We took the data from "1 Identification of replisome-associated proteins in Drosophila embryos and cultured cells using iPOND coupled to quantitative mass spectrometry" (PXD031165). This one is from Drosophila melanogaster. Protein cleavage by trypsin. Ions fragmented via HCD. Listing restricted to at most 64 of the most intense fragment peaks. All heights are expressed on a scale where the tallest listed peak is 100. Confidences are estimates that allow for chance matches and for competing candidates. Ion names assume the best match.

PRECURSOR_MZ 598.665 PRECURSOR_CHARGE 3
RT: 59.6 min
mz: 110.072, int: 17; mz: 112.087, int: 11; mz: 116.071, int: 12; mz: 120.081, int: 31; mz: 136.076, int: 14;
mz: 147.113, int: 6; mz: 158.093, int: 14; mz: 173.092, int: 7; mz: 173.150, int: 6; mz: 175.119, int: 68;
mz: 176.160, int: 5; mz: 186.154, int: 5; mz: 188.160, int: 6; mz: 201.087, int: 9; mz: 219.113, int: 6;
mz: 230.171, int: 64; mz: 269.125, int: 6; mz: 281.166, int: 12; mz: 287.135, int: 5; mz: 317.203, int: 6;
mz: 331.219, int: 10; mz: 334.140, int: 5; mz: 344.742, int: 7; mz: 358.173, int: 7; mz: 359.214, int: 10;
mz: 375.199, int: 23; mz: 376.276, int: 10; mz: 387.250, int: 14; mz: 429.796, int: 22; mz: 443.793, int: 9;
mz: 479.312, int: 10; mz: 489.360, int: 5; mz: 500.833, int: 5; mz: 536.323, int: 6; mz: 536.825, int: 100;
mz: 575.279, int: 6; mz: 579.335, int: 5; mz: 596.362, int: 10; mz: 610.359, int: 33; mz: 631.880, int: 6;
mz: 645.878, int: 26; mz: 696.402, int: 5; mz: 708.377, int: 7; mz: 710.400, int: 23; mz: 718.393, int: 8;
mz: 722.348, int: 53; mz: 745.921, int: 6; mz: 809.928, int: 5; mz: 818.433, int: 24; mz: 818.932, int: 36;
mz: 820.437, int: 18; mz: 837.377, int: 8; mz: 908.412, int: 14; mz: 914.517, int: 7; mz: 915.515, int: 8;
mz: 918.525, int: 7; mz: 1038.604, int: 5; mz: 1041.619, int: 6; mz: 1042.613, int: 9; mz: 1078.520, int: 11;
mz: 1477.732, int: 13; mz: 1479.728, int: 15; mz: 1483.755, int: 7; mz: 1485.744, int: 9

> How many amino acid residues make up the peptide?
Length: 12 residues.

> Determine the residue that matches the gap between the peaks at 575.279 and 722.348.
gap=147.069; residue=phenylalanine (F); residue mass=147.068

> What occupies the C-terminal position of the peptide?
Arginine, symbol R.

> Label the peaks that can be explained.
112.087 (immonium R-NH3) | 120.081 (immonium F) | 158.093 (y1-NH3) | 173.092 (internal AE-CO) | 175.119 (y1) | 201.087 (internal AE) | 219.113 (internal FA) | 230.171 (intact tag) | 287.135 (y2-NH3) | 331.219 (a1) | 334.140 (internal ADF) | 358.173 (y3-NH3) | 359.214 (b1) | 375.199 (y3) | 387.250 (b3++) | 443.793 (b4++) | 479.312 (b5++) | 536.825 (b6++) | 575.279 (y5) | 610.359 (b7++) | 645.878 (b8++) | 710.400 (b9++) | 718.393 (y11++) | 722.348 (y6) | 745.921 (b10++) | 837.377 (y7) | 908.412 (y8) | 1078.520 (y10)

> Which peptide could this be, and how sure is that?
[+229.1629]-EK[+229.1629]GIADFAEAER (99%)